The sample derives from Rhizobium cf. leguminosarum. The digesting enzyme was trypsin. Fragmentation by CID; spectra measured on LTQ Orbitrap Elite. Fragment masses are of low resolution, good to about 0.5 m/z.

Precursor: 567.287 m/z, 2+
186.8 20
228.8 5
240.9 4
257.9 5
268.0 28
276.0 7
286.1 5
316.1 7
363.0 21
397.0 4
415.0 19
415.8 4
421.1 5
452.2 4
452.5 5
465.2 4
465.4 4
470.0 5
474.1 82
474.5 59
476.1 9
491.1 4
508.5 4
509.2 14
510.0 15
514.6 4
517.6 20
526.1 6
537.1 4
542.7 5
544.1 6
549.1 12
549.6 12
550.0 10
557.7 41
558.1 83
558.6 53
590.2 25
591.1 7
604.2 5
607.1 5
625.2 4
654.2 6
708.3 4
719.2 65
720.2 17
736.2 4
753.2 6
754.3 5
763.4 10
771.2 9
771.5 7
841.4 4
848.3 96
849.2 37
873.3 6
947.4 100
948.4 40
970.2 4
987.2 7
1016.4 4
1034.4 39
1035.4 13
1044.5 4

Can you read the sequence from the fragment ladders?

The precursor has m/z 567.287 and charge 2+, which gives a neutral mass of 1132.559 Da.

y ladder (C-terminus first), start = water + proton (19.018):
y2 276.0: +257.0 = maybe A + W, or C(+57.02) + P, or E + K/Q, or R + T; order not shown
y3 363.0: +87.0 = S
y4 476.1: +113.1 = L/I
y5 590.2: +114.1 = N
y6 719.2: +129.0 = E
y7 848.3: +129.1 = E
y8 947.4: +99.1 = V
y9 1034.4: +87.0 = S
From: last y ion; to: whole peptide (MH+); difference: 99.2 = V

From a start of one proton (1.007), the b ions read from the N-terminal end:
b 186.8: +185.8 = maybe W, or A + D, or E + G, or S + V; order not shown
b 286.1: +99.3 = V
b 415.0: +128.9 = E
b 544.1: +129.1 = E
b 771.2: +227.1 = maybe A + R, or K/Q + V, or L/I + N; order not shown
b 987.2: +216.0 = maybe D + T, or E + S; order not shown
End of the b ladder to MH+ - H2O: 128.4 = K/Q

Given the precursor mass, the b ion at 987.2 and the y ion at 276.0 break bonds that are 128.6 apart: E

VSVEENLSEK, calculated mass 1132.561 Da, is the peptide that was matched. These steps cannot tell L from I or K from Q.

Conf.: very high, 99%
Labelled peaks:
b2+: 186.8
b3-H2O+: 268.0
y2+: 276.0
b3+: 286.1
y3+: 363.0
b4-H2O+: 397.0
b4+: 415.0
b4+ 13C: 415.8
y8++: 474.1
y4+: 476.1
y9++: 517.6
b5-H2O+: 526.1
b5+: 544.1
parent-H2O++: 558.1
y5+: 590.2
y5+ 13C: 591.1
y6+: 719.2
y6+ 13C: 720.2
b7-H2O+: 753.2
b7+: 771.2
y7+: 848.3
y7+ 13C: 849.2
y8+: 947.4
y8+ 13C: 948.4
b9+: 987.2
y9-H2O+: 1016.4
y9+: 1034.4
y9+ 13C: 1035.4